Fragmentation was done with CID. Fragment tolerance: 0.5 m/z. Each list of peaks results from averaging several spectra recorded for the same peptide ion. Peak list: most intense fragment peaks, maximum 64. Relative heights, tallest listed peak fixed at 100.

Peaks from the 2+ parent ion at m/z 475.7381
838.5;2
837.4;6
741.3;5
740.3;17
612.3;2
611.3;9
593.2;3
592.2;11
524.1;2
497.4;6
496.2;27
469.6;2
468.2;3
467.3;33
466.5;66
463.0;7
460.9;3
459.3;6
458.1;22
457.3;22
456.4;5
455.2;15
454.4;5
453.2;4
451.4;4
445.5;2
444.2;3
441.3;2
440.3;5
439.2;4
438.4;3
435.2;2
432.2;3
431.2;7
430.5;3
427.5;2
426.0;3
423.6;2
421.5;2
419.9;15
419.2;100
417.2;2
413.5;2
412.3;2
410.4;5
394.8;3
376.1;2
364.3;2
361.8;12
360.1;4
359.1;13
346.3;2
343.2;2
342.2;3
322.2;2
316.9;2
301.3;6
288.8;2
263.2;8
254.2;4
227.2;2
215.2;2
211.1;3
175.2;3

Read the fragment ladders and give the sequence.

The precursor ion (m/z 475.7381, charge 2+) has a neutral mass of 949.462 Da.

From the C-terminus, the y series, with water plus one proton (19.018) as its origin:
y1 175.2: +156.2 = R
y3 359.1: +183.9 = a gap, perhaps A + L/I, or P + S
y4 496.2: +137.1 = H
y5 611.3: +115.1 = D
y6 740.3: +129.0 = E
y7 837.4: +97.1 = P
Between the last y ion and the whole peptide (MH+): 113.1 = L/I

Reading the b ions from the N-terminus, with a proton (1.007) as the start:
b2 211.1: +210.1 = a gap, perhaps L/I + P
b4 455.2: +244.1 = a gap, perhaps D + E, or F + P, or L/I + M, or M(+15.99) + P
b5 592.2: +137.0 = H
Taking water and the last b ion from MH+ leaves 340.3 = residues left unassigned

Together the steps give LPEDH{183.9}R, with each open stretch written as its mass. Any L could be I.

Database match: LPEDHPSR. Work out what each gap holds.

183.9 = PS (calculated 184.085)
Calculated mass 949.462 Da; observed 949.462 Da.

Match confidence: firm
Peak assignments:
y1+ 175.2
y3+ 359.1
y4+ 496.2
y5+ 611.3
y6+ 740.3
y7+ 837.4
y7++ 419.2
b2+ 211.1
b4+ 455.2
b5+ 592.2
y3-NH3+ 342.2
y6-H2O++ 361.8
b3-H2O+ 322.2
precursor-H2O++ 466.5
y3+ iso1 360.1
b4+ iso1 456.4
y4+ iso1 497.4
y5+ iso1 612.3
y6+ iso1 741.3
y7+ iso1 838.5